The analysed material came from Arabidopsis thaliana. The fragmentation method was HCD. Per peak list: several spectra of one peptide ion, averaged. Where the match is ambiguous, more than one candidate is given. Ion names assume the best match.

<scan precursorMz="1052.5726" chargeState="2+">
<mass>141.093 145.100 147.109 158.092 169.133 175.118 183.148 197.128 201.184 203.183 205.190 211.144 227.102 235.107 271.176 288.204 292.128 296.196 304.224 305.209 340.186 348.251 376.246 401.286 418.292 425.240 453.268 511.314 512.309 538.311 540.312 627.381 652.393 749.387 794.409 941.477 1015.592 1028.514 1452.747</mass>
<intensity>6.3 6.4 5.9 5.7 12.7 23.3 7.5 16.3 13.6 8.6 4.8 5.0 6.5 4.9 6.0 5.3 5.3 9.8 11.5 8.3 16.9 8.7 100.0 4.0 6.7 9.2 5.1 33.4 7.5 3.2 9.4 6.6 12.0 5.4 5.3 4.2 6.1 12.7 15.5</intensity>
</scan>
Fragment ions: [(175.118, "y1 +R"), (288.204, "y2 +L"), (794.409, "y7"), (941.477, "y8 +F"), (1028.514, "y9 +S"), (1452.747, "y13"), (376.246, "b1 +(+304.21)-A"), (652.393, "b3 +YL"), (158.092, "y1-NH3"), (271.176, "y2-NH3"), (348.251, "a1"), (511.314, "a2"), (169.133, "int. PV-CO"), (183.148, "int. LP-CO"), (197.128, "int. PV"), (211.144, "int. LP"), (235.107, "int. SF"), (292.128, "int. SFG"), (296.196, "int. PVV"), (425.240, "int. PVVE"), (305.209, "intact tag"), (512.309, "a2 isotope")]
Match: (+304.21)-AYLPVVESFGFSSQLR
Posterior probability: 90%
Other contenders: none
PTMs: an iTRAQ 8-plex tag on the N-terminus
Bond coverage: 7 of 15
From protein: Elongation factor 2 (LOS1, Q9ASR1)
Residues: 771-786
Organism: Arabidopsis thaliana
Stretches of unproven order: Y2-L3, P4-E7, G10-Q14